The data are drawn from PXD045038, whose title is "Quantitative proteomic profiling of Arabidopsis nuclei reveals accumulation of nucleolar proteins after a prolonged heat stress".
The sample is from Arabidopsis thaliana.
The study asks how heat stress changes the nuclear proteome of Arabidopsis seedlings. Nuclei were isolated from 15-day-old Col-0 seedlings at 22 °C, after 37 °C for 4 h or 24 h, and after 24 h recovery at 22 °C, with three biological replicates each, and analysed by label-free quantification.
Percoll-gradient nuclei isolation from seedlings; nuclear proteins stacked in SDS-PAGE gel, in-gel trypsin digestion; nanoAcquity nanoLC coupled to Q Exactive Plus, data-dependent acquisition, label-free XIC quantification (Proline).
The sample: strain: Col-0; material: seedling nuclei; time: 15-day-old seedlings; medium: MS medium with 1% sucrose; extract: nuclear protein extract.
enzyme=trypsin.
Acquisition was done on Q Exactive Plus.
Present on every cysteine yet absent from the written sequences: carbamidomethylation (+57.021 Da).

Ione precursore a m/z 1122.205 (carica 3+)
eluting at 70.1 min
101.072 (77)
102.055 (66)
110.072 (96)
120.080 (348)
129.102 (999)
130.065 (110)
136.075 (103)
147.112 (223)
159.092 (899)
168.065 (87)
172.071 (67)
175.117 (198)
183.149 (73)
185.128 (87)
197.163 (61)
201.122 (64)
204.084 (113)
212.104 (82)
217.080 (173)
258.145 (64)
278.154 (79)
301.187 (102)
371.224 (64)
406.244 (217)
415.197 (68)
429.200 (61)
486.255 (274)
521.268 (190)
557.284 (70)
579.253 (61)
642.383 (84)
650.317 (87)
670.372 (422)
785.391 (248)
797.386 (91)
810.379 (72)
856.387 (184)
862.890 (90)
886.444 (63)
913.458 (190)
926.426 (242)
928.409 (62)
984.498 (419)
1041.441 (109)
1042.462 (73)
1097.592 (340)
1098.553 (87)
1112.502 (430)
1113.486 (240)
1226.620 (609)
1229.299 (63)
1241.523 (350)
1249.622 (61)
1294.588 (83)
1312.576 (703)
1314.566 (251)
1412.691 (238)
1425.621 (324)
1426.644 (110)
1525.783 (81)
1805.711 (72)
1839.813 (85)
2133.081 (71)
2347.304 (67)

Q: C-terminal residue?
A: Residue: lysine (K).

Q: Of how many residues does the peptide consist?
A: Peptide length = 29 residues.

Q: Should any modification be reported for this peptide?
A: No, there is none to report.

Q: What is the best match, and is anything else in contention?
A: KIEDAIDQAIEWLDGNQLAEADEFEDKMK
Est. probability: 0.99

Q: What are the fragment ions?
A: y1-H2O 129.102, Imm-W 159.092, y11 1312.576, b11 1226.620, y9 1112.502, b6 670.372, b9 984.498, y10 1241.523, Imm-F 120.080, b10 1097.592, b4 486.255, b7 785.391, y7 926.426, b12 1412.691, y1 147.112, y3 406.244, b8 913.458, y4 521.268, y8 1041.441, y6 797.386, y15^2+ 862.890, int(AI) 185.128, y5 650.317, y16 1839.813, a6 642.383, y11-H2O 1294.588, b13 1525.783, y2 278.154, Imm-Q 101.072, b5 557.284, int(WLD) 415.197, int(GN) 172.071, Imm-E 102.055, b3 371.224

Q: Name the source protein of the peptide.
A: Heat shock 70 kDa protein 4 (HSP70-4, Q9LHA8), residues 575 to 603 (other genes whose proteins hold it: 1).